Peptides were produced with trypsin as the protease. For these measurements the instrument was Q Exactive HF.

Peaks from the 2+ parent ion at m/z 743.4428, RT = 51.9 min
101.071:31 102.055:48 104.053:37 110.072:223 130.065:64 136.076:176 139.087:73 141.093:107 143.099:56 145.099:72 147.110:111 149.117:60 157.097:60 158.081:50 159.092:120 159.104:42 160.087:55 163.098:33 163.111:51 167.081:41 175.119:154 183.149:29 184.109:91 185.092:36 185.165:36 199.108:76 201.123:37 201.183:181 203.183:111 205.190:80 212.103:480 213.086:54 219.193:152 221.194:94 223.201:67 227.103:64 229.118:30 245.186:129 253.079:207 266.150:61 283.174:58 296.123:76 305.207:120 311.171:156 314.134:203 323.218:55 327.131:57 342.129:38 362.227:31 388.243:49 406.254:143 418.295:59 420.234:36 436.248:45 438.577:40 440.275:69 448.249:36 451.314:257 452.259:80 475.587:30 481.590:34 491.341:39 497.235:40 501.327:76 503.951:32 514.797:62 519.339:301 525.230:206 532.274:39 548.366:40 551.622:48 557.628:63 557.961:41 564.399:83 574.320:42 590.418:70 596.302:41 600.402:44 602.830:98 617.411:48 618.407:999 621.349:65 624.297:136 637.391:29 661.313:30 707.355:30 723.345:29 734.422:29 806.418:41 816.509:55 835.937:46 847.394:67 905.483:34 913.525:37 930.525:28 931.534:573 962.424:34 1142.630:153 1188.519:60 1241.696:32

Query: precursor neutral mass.
The neutral mass is 1484.871 Da, from (m/z − 1.00728) × 2.

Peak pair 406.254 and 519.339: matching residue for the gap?
The gap amounts to 113.085; the matching residue is leucine or isoleucine (L/I) at residue mass 113.084.

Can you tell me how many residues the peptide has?
A total of 11 residues.

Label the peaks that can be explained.
y2 +IL = 245.186, b1 +[iTRAQ8plex]-T = 406.254, b2 +I = 519.339, b3 +V = 618.407, b5 +PT = 816.509, b6 +D = 931.534, b8 +PN = 1142.630, b9 +V = 1241.696, b2-H2O = 501.327, b3-H2O = 600.402, b6-H2O = 913.525, a2 = 491.341, a3 = 590.418, int PTD-H2O = 296.123, int PNV = 311.171, int PTD = 314.134, int DPN = 327.131, int PTDPN = 525.230, int PTDPNV = 624.297

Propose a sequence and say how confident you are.
[iTRAQ8plex]-TIVPTDPNVIL
Certainty: almost certain, 99%

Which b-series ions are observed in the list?
b1, b2, b3, b5, b6, b8 and b9.

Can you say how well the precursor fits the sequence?
Calc. m/z 743.4451, error -3.1 ppm.

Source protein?
Metalloendopeptidase (C7M84_020532, A0A3R7QAF3), residues 222 to 232 (other genes whose proteins hold it: 2).